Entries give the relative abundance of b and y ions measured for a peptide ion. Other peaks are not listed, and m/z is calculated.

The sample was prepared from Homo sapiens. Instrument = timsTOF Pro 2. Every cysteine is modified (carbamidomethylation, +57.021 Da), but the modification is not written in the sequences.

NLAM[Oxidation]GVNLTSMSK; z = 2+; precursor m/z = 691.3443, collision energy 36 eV
228.134 32 b2
299.171 38 b3
365.185 52 y3
446.207 88 b4
452.217 59 y4
503.228 28 b5
553.265 100 y5
602.297 45 b6
666.349 50 y6
780.392 83 y7
829.424 8 b8
879.460 54 y8
936.482 39 y9
1083.517 15 y10
1154.554 8 y11

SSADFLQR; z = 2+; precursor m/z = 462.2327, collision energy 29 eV
303.178 58 y2
361.135 48 b4
416.262 91 y3
563.330 84 y4
678.357 100 y5
749.394 97 y6
836.426 47 y7

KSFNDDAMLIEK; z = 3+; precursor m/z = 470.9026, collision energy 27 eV
276.155 51 y2
389.239 71 y3
410.218 16 y7²⁺
477.246 19 b4
502.324 100 y4
511.734 39 b9²⁺
592.273 47 b5
633.364 69 y5
641.803 44 y11²⁺
704.401 33 y6
707.299 14 b6
778.337 72 b7
819.428 18 y7
909.377 44 b8
1048.498 22 y9

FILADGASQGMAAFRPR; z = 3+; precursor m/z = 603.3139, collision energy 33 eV
261.160 39 b2
374.244 38 b3
428.273 44 y3
445.281 37 b4
560.308 15 b5
560.788 80 y10²⁺
596.306 60 y11²⁺
617.329 30 b6
624.817 100 y12²⁺
682.330 57 y13²⁺
717.849 93 y14²⁺
774.391 98 y15²⁺
775.398 52 b8

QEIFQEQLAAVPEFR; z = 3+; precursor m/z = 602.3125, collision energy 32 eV
258.108 68 b2
371.193 42 b3
518.261 74 b4
548.283 100 y4
646.320 49 b5
647.351 36 y5
718.388 57 y6
775.362 38 b6
789.425 43 y7
902.509 47 y8
903.421 51 b7
1016.505 22 b8
1030.568 12 y9
1087.542 26 b9

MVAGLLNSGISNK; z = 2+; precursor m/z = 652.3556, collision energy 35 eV
261.156 46 y2
302.153 55 b3
348.188 54 y3
359.175 51 b4
461.272 100 y4
472.259 50 b5
518.293 50 y5
605.325 81 y6
699.386 35 b7
719.368 50 y7
786.418 35 b8
832.452 81 y8
945.536 44 y9
956.523 29 b10
1002.558 31 y10
1073.595 82 y11
1172.663 40 y12

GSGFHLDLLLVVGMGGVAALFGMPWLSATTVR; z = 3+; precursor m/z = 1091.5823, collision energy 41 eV
547.320 29 y5
634.352 35 y6
654.869 100 b13²⁺
747.436 34 y7
862.464 27 b18²⁺
933.515 35 y8
1030.568 22 y9
1061.053 32 y21²⁺
1152.641 17 b11
1161.609 17 y10
1218.630 26 y11
1549.814 20 b31²⁺
1549.820 44 y14

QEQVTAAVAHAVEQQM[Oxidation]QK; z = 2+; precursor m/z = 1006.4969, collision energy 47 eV
386.167 34 b3
485.235 63 b4
550.265 30 y4
657.320 53 b6
678.324 100 y5
728.357 46 b7
807.367 50 y6
827.426 43 b8
898.463 88 b9
1035.522 84 b10
1185.568 65 y10
1205.627 84 b12
1355.674 62 y12

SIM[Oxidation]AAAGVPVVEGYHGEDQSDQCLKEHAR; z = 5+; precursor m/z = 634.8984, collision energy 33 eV
246.156 20 y2
348.159 23 b3
383.215 25 y3
419.196 15 b4
457.237 50 y7²⁺
490.233 20 b5
512.258 84 y4
521.267 18 y8²⁺
561.270 12 b6
618.292 100 b7
622.296 27 y10²⁺
640.353 22 y5
686.325 12 y11²⁺
717.360 18 b8
743.839 12 y12²⁺
753.437 37 y6
808.360 12 y13²⁺
814.413 10 b9
836.871 22 y14²⁺
905.400 12 y15²⁺
913.467 14 y7
913.481 15 b10
986.932 29 y16²⁺
1015.443 18 y17²⁺
1041.526 11 y8
1079.964 20 y18²⁺
1129.498 11 y19²⁺
1156.553 8 y9
1179.032 17 y20²⁺
1371.643 10 y11

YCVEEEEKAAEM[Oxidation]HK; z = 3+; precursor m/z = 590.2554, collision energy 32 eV
324.101 100 b2
423.170 52 b3
431.207 77 y3
544.756 94 y9²⁺
560.250 50 y4
609.277 92 y10²⁺
631.287 55 y5
673.798 27 y11²⁺
681.255 87 b5
702.324 85 y6
723.332 86 y12²⁺
803.348 77 y13²⁺
830.419 16 y7
1088.504 50 y9

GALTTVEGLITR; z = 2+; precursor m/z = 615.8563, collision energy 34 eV
276.167 26 y2
343.198 40 b4
389.251 28 y3
502.335 40 y4
543.314 40 b6
559.356 39 y5
688.399 100 y6
729.378 19 b8
787.467 63 y7
888.515 66 y8
989.563 30 y9
1102.647 14 y10

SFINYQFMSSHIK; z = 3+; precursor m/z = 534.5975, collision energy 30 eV
235.108 39 b2
462.235 39 b4
484.288 43 y4
571.320 35 y5
625.298 72 b5
627.800 100 y10²⁺
684.342 28 y11²⁺
702.360 36 y6
753.357 33 b6
849.429 29 y7
977.487 43 y8
1140.551 41 y9

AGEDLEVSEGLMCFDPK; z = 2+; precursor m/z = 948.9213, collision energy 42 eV
373.135 54 b4
486.219 46 b5
506.261 100 y4
666.292 40 y5
714.330 37 b7
797.332 40 y6
987.427 18 b10
1096.480 20 y9
1183.512 40 y10
1282.581 10 y11